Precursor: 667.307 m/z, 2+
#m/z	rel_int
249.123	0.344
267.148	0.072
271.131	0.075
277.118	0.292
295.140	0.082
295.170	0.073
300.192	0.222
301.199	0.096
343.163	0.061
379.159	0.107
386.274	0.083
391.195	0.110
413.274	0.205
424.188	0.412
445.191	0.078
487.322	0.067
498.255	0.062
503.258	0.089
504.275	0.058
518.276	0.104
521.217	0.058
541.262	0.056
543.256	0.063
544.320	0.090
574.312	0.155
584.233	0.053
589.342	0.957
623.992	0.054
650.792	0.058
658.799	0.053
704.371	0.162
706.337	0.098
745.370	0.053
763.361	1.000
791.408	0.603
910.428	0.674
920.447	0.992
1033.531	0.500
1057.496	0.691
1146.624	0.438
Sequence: FEFFGSDLSER - very strong, 99%
Share of listed intensity explained: 40%; Bonds covered: 6 of 10; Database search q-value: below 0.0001; Measured neutral mass: 1332.599 Da
Ion assignments:
* 763.361 = y7
* 1057.496 = y9
* 910.428 = y8
* 424.188 = b3
* 249.123 = a2
* 277.118 = b2
* 391.195 = y3
* 706.337 = y6
* 445.191 = internal-DLSE
* 504.275 = y4
* 658.799 = parent-NH3^2

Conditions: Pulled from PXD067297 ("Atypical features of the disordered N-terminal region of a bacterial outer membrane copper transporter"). This sample is of Caulobacter vibrioides NA1000 origin. Sample conditions: strain: NA1000; medium: PYE. Digestion enzyme: trypsin. Analysis was carried out on timsTOF Pro.